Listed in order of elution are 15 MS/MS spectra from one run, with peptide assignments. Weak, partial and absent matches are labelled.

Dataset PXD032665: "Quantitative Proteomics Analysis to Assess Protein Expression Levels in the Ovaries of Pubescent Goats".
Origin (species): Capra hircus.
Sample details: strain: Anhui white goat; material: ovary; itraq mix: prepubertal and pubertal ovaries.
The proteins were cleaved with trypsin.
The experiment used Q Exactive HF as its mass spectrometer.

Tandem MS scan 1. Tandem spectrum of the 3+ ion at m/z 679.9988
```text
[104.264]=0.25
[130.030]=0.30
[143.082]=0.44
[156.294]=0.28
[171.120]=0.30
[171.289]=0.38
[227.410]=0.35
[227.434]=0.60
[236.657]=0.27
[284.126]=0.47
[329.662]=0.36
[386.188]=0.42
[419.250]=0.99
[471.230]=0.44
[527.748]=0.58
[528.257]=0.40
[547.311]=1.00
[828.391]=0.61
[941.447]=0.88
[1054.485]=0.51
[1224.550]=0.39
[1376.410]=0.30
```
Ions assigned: 547.311 (b2), 419.250 (b1), 941.447 (y10), 828.391 (y9), 527.748 (y11++), 1054.485 (y11), 471.230 (y10++), 386.188 (y8++), 528.257 (y6-NH3), 1224.550 (y13), 329.662 (y7++)
Candidate peptides:
1) (itraq8)-NQP(ox)GPP(ox)GP(ox)P(ox)GP(ox)P(ox)GNAGAR 35%

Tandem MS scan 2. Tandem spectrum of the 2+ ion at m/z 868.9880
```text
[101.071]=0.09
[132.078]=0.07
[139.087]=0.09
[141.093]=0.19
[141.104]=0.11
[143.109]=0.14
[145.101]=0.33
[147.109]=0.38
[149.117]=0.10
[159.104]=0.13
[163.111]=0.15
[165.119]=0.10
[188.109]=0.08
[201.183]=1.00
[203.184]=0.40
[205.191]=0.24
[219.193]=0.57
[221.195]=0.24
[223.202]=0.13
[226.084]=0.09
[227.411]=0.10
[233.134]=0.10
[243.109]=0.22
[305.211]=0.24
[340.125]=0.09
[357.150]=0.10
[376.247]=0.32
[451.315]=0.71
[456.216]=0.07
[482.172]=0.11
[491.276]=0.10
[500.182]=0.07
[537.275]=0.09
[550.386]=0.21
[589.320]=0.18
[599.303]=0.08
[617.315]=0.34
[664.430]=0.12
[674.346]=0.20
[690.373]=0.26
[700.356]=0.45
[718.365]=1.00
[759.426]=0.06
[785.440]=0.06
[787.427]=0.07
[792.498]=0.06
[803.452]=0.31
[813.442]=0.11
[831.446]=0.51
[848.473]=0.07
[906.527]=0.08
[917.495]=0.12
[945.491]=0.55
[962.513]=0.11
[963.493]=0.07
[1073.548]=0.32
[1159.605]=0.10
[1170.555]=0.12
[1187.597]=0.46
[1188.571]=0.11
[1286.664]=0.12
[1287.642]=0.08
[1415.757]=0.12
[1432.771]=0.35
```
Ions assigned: 718.365 (b5), 451.315 (y1), 945.491 (b7), 831.446 (b6), 1187.597 (b9), 700.356 (b5-H2O), 617.315 (b4), 376.247 (b1), 1073.548 (b8), 803.452 (a6), 690.373 (a5), 305.211 (intact tag), 243.109 (internal-NQ), 550.386 (y2), 589.320 (a4), 917.495 (a7), 1286.664 (b10), 664.430 (y3), 1170.555 (b9-NH3), 813.442 (b6-H2O), 357.150 (internal-NQN), 491.276 (b2), 101.071 (imm Q), 599.303 (b4-H2O), 906.527 (y5), 456.216 (internal-NQNV), 792.498 (y4)
Candidate peptides:
1) (itraq8)-ADGS(-h2o)TINQNVK(itraq8) 80%
2) (itraq8)-ADGST(-h2o)INQNVK(itraq8) 5%
The fragments leave the site open.

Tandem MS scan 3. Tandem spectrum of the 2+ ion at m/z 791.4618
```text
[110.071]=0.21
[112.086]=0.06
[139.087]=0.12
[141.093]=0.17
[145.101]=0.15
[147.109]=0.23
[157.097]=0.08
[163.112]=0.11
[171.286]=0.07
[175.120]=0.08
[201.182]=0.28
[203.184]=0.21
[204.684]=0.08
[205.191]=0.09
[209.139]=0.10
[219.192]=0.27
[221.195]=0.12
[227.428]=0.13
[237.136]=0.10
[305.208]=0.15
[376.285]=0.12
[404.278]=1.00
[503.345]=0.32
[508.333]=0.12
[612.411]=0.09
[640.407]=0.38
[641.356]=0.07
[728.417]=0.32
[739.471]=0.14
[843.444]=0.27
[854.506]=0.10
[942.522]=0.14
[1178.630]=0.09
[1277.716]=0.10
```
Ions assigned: 404.278 (b1), 640.407 (b3), 728.417 (y4), 503.345 (b2), 843.444 (y5), 110.071 (imm H), 305.208 (intact tag), 739.471 (b4), 942.522 (y6), 508.333 (y2), 376.285 (a1), 854.506 (b5), 612.411 (a3), 1178.630 (y8)
Candidate peptides:
1) (itraq8)-VVHVN(deam)GYGK(itraq8) 99%
Molecular formula: C58[13C]14H116N18[15N]2O19
Calculated mass: 1580.9136 Da
Cleavages seen: 6 of 8

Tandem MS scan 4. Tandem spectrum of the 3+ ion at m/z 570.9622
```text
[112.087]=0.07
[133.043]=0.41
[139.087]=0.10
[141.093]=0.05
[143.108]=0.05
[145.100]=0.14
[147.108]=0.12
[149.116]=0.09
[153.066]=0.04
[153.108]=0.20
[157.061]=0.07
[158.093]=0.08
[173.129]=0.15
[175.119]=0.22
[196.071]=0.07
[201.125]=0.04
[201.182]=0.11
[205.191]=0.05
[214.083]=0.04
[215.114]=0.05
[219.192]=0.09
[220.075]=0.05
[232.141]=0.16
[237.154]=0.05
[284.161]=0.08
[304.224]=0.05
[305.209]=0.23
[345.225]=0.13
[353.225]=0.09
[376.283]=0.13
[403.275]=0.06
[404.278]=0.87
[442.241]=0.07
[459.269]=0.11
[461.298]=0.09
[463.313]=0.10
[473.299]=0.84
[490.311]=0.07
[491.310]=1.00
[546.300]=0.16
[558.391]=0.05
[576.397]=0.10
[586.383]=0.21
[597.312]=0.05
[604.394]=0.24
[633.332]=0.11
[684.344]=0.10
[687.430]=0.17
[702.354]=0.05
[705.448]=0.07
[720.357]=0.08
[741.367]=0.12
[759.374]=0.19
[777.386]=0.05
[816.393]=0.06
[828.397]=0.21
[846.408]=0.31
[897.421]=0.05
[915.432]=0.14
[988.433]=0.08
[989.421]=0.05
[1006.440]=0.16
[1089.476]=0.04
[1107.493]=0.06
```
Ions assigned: none made
Candidate peptides: unassigned

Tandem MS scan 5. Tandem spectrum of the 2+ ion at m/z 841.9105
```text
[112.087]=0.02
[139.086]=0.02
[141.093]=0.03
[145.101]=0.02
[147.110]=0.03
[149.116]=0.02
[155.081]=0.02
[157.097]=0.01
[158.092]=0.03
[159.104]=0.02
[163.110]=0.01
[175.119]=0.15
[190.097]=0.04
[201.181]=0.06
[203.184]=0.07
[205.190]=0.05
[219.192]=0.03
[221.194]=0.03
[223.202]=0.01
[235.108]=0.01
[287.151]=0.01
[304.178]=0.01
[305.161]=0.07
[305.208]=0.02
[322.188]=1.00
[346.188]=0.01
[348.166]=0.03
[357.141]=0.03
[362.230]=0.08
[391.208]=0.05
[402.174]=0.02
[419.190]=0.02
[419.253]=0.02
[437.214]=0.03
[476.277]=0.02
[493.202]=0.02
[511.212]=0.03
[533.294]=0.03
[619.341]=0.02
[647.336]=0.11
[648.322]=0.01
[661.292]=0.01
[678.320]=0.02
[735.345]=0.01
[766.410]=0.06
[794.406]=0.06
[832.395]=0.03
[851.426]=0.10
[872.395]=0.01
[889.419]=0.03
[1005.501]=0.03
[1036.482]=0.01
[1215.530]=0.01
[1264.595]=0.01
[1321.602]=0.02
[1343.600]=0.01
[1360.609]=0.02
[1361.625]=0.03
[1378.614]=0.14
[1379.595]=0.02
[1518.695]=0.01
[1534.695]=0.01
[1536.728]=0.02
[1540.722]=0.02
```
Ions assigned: 322.188 (y2), 175.119 (y1), 647.336 (b5), 851.426 (b7), 362.230 (b1), 305.161 (y2-NH3), 794.406 (b6), 766.410 (a6), 1361.625 (b13), 1005.501 (b9), 832.395 (y8), 889.419 (y9), 437.214 (y3), 511.212 (internal-PGPGSN(deam)), 158.092 (y1-NH3), 357.141 (internal-PGSN(deam)), 533.294 (b4), 678.320 (y6), 476.277 (b3), 112.087 (imm R-NH3), 419.253 (b2), 619.341 (a5), 1321.602 (y14), 155.081 (internal-GP), 872.395 (y9-NH3), 661.292 (y14++), 735.345 (y7), 1036.482 (y10), 304.178 (y2-H2O), 1264.595 (y13)
Candidate peptides:
1) (itraq8)-GGGGNFGPGPGSN(deam)FR 99%
Molecular formula: C66[13C]7H107N22[15N]O23
Calculated mass: 1681.8115 Da
Cleavages seen: 12 of 14

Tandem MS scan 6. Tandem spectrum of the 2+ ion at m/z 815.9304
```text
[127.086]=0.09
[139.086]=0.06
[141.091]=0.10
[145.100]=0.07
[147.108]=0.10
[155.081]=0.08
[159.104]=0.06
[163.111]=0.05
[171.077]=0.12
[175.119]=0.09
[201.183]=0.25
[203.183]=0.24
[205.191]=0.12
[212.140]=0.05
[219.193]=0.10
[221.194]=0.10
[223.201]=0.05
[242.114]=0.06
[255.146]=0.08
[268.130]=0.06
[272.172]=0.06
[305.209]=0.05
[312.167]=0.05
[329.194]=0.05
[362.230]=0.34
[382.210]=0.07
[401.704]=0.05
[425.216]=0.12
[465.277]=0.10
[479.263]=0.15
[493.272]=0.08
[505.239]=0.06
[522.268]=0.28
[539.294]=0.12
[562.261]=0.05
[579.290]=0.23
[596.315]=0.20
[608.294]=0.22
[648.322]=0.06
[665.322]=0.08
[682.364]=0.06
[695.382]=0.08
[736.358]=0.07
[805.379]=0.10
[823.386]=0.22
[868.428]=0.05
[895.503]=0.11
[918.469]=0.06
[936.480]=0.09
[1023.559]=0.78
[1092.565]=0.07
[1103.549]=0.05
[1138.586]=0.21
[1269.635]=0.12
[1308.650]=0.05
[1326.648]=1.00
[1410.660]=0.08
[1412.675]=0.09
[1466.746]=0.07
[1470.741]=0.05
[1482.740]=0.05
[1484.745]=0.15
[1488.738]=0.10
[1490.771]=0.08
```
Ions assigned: 1023.559 (y11), 362.230 (b1), 522.268 (y5-NH3), 579.290 (y6-NH3), 823.386 (b6), 608.294 (b3), 1138.586 (y12), 596.315 (y6), 171.077 (internal-P(ox)G), 425.216 (y4-NH3), 539.294 (y5), 1269.635 (y13), 895.503 (y9), 805.379 (b6-H2O), 465.277 (a2), 936.480 (b7), 127.086 (internal-GP-CO), 175.119 (y1), 695.382 (y7), 493.272 (b2), 255.146 (y2-NH3), 665.322 (b4), 155.081 (internal-GP), 1092.565 (b9), 736.358 (b5), 268.130 (internal-GPP(ox)), 272.172 (y2), 918.469 (b7-H2O), 329.194 (y3), 312.167 (y3-NH3)
Candidate peptides:
1) (itraq8)-GMDGASIVGPP(ox)GPR 75%

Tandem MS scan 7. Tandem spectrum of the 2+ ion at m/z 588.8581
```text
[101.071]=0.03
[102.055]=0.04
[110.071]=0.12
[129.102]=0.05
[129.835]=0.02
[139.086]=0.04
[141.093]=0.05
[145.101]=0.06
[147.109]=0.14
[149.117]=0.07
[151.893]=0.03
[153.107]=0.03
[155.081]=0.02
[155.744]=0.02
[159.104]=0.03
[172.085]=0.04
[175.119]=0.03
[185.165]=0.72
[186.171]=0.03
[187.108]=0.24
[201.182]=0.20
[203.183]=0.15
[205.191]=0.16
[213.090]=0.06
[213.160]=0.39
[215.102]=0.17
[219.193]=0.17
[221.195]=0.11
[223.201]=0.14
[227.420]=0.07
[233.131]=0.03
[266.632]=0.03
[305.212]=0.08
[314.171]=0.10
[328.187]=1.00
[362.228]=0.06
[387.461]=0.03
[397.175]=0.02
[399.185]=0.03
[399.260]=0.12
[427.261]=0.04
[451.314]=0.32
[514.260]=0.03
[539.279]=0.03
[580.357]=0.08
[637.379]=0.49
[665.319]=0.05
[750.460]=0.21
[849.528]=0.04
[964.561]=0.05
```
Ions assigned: 328.187 (b3), 185.165 (a2), 637.379 (y3), 213.160 (b2), 451.314 (y1), 187.108 (internal-VD-CO), 750.460 (y4), 215.102 (internal-VD), 399.260 (a4), 314.171 (internal-VDV), 580.357 (y2), 305.212 (intact tag), 964.561 (y6), 849.528 (y5), 102.055 (imm E), 427.261 (b4), 186.171 (a2 13C)
Candidate peptides:
1) IVDVIGEK(itraq8) 99%
Molecular formula: C46[13C]7H93N12[15N]O16
Calculated mass: 1175.7068 Da
Cleavages seen: 6 of 7

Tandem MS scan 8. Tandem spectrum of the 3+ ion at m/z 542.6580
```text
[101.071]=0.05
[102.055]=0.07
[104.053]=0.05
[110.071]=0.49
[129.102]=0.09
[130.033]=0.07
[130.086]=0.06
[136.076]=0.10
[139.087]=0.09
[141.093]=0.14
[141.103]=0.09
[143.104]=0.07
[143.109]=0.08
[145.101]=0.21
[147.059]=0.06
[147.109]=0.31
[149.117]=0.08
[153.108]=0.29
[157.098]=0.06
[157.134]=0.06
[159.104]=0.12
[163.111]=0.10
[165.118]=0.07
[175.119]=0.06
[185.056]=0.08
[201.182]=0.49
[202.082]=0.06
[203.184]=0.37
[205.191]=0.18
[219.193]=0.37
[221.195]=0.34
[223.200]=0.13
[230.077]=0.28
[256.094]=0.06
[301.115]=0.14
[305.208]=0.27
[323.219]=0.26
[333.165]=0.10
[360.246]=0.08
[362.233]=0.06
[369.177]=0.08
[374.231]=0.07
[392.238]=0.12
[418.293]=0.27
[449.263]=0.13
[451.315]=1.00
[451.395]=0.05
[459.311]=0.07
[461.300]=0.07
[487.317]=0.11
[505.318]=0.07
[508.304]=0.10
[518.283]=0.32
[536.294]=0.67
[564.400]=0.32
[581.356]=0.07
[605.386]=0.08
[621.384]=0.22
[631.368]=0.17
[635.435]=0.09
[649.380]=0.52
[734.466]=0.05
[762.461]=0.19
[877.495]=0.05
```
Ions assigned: 451.315 (y1), 536.294 (b3), 649.380 (b4), 518.283 (b3-H2O), 564.400 (y2), 305.208 (intact tag), 621.384 (a4), 762.461 (b5), 631.368 (b4-H2O), 301.115 (internal-N(deam)NA), 449.263 (b2), 392.238 (b1), 508.304 (a3), 635.435 (y3), 877.495 (b6), 734.466 (a5)
Candidate peptides:
1) (itraq8)-SGSLLN(deam)NAIK(itraq8) 75%
2) (itraq8)-SGSLLNN(deam)AIK(itraq8) 25%
The fragments leave the site open.

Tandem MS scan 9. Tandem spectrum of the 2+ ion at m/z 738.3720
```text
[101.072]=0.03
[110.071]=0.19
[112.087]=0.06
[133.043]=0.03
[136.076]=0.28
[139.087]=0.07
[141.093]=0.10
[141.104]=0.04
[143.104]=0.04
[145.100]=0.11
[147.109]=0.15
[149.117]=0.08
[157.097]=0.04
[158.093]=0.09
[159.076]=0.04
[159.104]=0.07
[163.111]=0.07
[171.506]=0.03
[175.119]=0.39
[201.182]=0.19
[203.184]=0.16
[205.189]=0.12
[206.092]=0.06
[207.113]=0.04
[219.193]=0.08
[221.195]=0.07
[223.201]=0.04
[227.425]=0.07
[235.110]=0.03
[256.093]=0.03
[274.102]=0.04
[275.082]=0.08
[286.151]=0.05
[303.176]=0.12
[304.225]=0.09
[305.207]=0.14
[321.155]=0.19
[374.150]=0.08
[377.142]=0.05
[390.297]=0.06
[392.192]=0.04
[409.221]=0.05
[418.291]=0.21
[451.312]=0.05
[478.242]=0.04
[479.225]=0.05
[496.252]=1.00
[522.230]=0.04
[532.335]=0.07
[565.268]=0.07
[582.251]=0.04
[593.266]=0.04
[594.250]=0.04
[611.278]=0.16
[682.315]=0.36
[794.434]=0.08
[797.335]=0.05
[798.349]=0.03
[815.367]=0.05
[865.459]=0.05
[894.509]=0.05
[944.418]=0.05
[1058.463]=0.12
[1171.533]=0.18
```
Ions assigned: 496.252 (y4), 175.119 (y1), 682.315 (y6), 136.076 (imm Y), 418.291 (b1), 321.155 (y2-NH3), 611.278 (y5), 1058.463 (y9), 158.093 (y1-NH3), 794.434 (b4), 532.335 (b2), 390.297 (a1), 112.087 (imm R-NH3), 479.225 (y4-NH3), 377.142 (internal-NFD), 944.418 (y8), 409.221 (y3), 797.335 (y7), 865.459 (b5), 478.242 (y4-H2O), 594.250 (y5-NH3), 159.076 (internal-SA), 392.192 (y3-NH3), 593.266 (y5-H2O), 274.102 (internal-AN(deam)S), 256.093 (internal-AN(deam)S-H2O)
Candidate peptides:
1) (itraq8)-INFDAN(deam)SAYR 99%
Molecular formula: C58[13C]7H98N17[15N]O21
Calculated mass: 1474.7359 Da
Cleavages seen: 8 of 9

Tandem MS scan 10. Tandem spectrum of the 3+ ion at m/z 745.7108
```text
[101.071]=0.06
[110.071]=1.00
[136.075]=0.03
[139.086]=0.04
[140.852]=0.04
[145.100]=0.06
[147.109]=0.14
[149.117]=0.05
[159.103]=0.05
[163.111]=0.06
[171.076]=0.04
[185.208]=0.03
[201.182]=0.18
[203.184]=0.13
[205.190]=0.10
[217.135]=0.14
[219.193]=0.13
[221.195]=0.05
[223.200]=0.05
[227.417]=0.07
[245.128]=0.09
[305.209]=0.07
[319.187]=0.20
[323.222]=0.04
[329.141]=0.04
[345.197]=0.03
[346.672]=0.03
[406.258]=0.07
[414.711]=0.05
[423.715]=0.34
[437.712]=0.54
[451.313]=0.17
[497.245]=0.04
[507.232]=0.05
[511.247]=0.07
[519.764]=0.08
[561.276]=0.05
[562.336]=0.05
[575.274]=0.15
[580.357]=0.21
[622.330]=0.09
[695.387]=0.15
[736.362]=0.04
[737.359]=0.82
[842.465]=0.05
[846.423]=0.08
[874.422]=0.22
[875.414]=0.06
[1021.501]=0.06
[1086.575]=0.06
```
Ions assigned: 110.071 (imm H), 737.359 (b4), 437.712 (b5++), 874.422 (b5), 580.357 (y2), 451.313 (y1), 695.387 (y3), 575.274 (b7++), 217.135 (internal-PF-CO), 245.128 (internal-PF), 622.330 (b3), 846.423 (a5), 305.209 (intact tag), 406.258 (b1), 511.247 (b6++), 1086.575 (y6), 101.071 (imm Q), 1021.501 (b6), 842.465 (y4)
Candidate peptides:
1) (itraq8)-TSEDHFQPFFN(deam)EK(itraq8) 99%
Molecular formula: C88[13C]14H147N23[15N]2O31
Calculated mass: 2234.1105 Da
Cleavages seen: 10 of 12

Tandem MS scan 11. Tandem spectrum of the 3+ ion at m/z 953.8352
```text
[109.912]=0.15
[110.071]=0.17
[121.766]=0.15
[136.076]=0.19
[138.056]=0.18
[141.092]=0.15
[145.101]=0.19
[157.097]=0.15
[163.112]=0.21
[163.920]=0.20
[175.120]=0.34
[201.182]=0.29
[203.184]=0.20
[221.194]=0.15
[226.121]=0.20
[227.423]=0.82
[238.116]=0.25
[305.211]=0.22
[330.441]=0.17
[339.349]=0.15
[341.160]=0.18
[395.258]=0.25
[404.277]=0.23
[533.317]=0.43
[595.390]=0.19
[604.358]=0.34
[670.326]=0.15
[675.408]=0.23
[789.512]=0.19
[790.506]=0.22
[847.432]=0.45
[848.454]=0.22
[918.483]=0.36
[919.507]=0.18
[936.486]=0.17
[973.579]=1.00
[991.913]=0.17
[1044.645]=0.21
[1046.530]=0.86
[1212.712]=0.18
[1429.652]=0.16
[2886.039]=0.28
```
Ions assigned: 973.579 (y9), 1046.530 (b8), 847.432 (b6), 533.317 (b2), 918.483 (b7), 175.120 (y1), 604.358 (b3), 395.258 (y7++), 675.408 (b4), 404.277 (b1), 305.211 (intact tag), 789.512 (y7), 595.390 (y5), 1212.712 (y12)
Candidate peptides:
1) (itraq8)-VEAAGDAQPSAASEGPAAPSPPPPLLR selected as M+2 90%
Molecular formula: C118[13C]7H201N34[15N]O41
Calculated mass: 2856.4924 Da
Cleavages seen: 12 of 26

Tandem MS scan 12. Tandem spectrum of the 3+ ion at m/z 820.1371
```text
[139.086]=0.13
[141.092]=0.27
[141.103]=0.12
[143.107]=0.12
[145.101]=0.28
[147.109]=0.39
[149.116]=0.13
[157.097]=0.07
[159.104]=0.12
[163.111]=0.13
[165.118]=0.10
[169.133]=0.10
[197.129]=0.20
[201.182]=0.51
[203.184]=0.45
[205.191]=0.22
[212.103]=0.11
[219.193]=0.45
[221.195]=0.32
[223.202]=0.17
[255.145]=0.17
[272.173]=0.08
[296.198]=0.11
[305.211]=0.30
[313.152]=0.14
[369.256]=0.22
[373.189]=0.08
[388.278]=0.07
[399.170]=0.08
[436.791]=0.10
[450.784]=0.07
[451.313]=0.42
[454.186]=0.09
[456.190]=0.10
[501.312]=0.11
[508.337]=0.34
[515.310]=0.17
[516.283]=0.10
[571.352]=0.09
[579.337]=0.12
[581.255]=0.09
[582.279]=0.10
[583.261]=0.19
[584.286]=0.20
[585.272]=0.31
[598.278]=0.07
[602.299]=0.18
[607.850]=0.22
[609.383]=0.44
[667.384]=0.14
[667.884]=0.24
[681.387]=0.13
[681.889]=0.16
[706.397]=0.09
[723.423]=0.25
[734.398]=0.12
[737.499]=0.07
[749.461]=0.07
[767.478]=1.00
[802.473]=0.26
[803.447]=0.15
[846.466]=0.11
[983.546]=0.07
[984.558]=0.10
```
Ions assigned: 767.478 (y7), 305.211 (intact tag), 369.256 (b1++), 607.850 (b5++), 255.145 (y2-NH3), 515.310 (b3++), 681.889 (b6++ 13C), 681.387 (b6++), 579.337 (b4++), 296.198 (internal-PVV), 984.558 (b12-H2O++), 571.352 (y5), 272.173 (y2), 737.499 (b1), 983.546 (y9), 749.461 (y7-H2O), 450.784 (b2++)
Candidate peptides:
1) (itraq8)-K(itraq8)YEQGFITDPVVLSPR selected as M+1 99%
Molecular formula: C99[13C]14H181N27[15N]2O31
Calculated mass: 2456.3889 Da
Cleavages seen: 10 of 15

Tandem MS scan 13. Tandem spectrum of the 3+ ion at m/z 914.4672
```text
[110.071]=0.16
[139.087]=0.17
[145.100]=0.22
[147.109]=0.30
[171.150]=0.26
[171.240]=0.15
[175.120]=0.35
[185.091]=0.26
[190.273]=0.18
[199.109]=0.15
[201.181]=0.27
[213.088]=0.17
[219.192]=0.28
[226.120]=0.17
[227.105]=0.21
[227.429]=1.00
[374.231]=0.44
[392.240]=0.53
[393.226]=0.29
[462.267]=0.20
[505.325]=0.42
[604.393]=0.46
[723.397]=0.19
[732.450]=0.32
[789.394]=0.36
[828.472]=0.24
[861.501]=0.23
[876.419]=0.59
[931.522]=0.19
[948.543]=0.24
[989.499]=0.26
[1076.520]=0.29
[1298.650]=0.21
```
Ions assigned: 876.419 (y8), 392.240 (b1), 604.393 (b3), 505.325 (b2), 789.394 (y7), 175.120 (y1), 732.450 (b4), 393.226 (y3), 185.091 (internal-SP), 948.543 (b6), 861.501 (b5), 931.522 (b6-NH3), 213.088 (internal-PD)
Candidate peptides:
1) (itraq8)-SLVQESLSTNSSDLVSPSPDAFR selected as M+1 85%
Molecular formula: C110[13C]7H190N31[15N]O43
Calculated mass: 2739.3870 Da
Cleavages seen: 10 of 22

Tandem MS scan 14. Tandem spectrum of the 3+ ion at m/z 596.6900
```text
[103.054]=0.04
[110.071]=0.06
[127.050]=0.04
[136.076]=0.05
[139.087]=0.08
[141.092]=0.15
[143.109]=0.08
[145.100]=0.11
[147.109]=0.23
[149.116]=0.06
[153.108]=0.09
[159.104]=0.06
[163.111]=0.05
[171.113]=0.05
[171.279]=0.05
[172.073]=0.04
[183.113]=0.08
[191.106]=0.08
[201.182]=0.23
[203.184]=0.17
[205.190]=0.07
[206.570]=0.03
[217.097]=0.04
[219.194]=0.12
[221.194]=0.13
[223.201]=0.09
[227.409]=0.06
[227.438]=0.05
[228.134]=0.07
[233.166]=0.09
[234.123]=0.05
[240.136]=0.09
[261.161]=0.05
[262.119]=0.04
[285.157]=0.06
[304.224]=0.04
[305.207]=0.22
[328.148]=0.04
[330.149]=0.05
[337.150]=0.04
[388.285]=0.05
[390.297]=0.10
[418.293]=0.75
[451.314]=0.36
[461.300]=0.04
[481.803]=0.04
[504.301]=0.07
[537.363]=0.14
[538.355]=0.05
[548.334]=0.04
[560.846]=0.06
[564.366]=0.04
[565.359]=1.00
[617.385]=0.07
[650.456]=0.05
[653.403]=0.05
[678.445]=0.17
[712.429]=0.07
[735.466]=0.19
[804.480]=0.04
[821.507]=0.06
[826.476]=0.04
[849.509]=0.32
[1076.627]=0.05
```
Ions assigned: 565.359 (b2), 418.293 (b1), 451.314 (y1), 849.509 (b5), 735.466 (b4), 678.445 (b3), 537.363 (a2), 390.297 (a1), 228.134 (internal-NL), 712.429 (y3), 285.157 (internal-IGN), 234.123 (internal-NF-CO), 1076.627 (b7), 171.113 (internal-IG), 650.456 (a3), 826.476 (y4), 172.073 (internal-GN), 262.119 (internal-NF), 548.334 (y2-NH3)
Candidate peptides:
1) (itraq8)-LFIGNLNFNK(itraq8) 99%
Molecular formula: C70[13C]14H134N20[15N]2O20
Calculated mass: 1787.0555 Da
Cleavages seen: 8 of 9
Termini: one end was not made by the enzyme

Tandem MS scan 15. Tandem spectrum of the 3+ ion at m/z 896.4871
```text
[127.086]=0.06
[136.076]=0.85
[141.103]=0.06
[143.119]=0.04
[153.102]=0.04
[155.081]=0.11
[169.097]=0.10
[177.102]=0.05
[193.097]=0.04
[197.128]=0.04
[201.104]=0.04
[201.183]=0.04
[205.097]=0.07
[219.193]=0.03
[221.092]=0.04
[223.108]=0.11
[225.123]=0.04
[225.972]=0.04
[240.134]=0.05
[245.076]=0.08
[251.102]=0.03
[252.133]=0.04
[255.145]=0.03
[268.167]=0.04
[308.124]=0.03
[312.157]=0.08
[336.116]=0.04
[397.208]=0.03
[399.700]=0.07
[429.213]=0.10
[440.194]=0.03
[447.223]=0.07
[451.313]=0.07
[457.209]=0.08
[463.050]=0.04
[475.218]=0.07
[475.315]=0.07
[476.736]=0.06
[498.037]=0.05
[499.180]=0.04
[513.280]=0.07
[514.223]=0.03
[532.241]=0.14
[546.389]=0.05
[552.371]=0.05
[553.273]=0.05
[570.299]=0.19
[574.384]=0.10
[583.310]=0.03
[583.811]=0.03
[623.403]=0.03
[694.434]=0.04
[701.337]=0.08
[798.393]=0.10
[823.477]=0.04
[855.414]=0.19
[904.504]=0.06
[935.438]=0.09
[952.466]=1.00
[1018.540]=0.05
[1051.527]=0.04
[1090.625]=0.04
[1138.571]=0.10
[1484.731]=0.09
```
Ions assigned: none made
Candidate peptides: no confident match